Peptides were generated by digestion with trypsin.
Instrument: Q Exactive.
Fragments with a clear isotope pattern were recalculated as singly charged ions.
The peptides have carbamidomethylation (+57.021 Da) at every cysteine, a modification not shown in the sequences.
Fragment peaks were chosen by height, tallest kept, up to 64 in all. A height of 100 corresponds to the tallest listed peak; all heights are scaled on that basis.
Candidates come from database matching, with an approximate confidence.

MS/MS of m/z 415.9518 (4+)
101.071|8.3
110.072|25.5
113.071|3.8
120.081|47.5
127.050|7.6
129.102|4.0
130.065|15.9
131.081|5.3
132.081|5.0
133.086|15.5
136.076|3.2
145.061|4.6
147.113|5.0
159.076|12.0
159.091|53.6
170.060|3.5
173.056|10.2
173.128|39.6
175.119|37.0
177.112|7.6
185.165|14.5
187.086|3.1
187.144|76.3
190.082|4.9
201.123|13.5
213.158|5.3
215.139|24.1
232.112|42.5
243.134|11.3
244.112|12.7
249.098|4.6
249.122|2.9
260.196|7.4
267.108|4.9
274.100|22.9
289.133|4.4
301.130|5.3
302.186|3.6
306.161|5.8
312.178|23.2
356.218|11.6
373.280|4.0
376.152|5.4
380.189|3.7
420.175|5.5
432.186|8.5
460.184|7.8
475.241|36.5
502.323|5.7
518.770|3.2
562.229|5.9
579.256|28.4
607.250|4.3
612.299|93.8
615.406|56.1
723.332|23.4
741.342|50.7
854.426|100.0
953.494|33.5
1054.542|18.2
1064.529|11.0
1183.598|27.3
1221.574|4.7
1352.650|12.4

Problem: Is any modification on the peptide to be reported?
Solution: No reportable modification.

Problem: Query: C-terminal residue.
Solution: Arginine, symbol R.

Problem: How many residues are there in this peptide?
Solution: The peptide is 13 residues long.

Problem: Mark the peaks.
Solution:
  175.119 y1 +R
  312.178 y2 +H
  475.241 y3 +Y
  612.299 y4 +H
  741.342 y5 +E
  854.426 y6 +L
  953.494 y7 +V
  1054.542 y8 +T
  159.076 b2 +TG
  274.100 b3 +D
  460.184 b4 +W
  607.250 b5 +F
  723.332 y5-H2O
  518.770 y8-H2O++
  1183.598 y9-H2O
  131.081 a2
  432.186 a4
  579.256 a5
  145.061 int(GD-CO)
  173.056 int(GD)
  173.128 int(TV-CO)
  185.165 int(VL-CO)
  201.123 int(TV)
  213.158 int(VL)
  215.139 int(LE-CO)
  243.134 int(LE)
  249.098 int(EH-H2O)
  249.122 int(FT)
  267.108 int(EH)
  301.130 int(HY)
  110.072 imm H
  120.081 imm F
  136.076 imm Y
  159.091 imm W

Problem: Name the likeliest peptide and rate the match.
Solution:
#1 TGDWFTVLEHYHR (0.99)

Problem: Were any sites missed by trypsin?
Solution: No site was missed.

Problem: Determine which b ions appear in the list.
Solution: b2, b3, b4 and b5.

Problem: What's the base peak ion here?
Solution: That peak, m/z 854.426, is y6: the last 6 residues (LEHYHR), charge 1+.